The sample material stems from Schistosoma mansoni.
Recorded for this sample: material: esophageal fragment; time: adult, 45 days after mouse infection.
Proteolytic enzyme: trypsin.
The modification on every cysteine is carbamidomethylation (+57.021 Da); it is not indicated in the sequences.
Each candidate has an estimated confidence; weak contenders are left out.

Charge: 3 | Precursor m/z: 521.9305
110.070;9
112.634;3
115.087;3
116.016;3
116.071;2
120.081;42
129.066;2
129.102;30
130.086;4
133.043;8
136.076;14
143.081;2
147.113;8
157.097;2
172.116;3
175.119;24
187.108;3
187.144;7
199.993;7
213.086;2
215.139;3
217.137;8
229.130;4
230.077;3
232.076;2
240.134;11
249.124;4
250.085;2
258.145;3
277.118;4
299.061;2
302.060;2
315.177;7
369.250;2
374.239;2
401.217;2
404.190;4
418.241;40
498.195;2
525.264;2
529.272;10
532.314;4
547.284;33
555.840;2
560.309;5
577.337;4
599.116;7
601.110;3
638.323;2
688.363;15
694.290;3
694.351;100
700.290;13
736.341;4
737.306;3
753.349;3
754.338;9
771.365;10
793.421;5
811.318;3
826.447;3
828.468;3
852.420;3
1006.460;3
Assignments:
- y1+, 175.119
- y4+, 418.241
- y5+, 547.284
- y6+, 694.351
- y7+, 793.421
- b7+, 771.365
- y2-NH3+, 229.130
- y4-NH3+, 401.217
- y5-H2O+, 529.272
- b2-NH3+, 240.134
- b2-H2O++, 120.081
- b5-NH3+, 525.264
- b6-H2O+, 638.323
- b7-H2O+, 753.349
- b7-NH3+, 754.338
- b8-H2O+, 852.420
- internal AA-CO, 115.087
- internal GV-CO, 129.102
- internal AA, 143.081
- internal GV, 157.097
- internal ND, 230.077
- internal FE-CO, 249.124
- internal KE, 258.145
- internal FE, 277.118
Shortlist: {"QKEGVNDVFETAAR": "90%"}
Modified residues: none
Elemental formula: C66H106N20O24
Mass error: +0.5 ppm
Intensity explained: 65%
Cleavages seen: 5 of 13
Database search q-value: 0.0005
Measured neutral mass: 1562.770 Da
Order not fixed by the main ion series: Q1-D7, T11-A13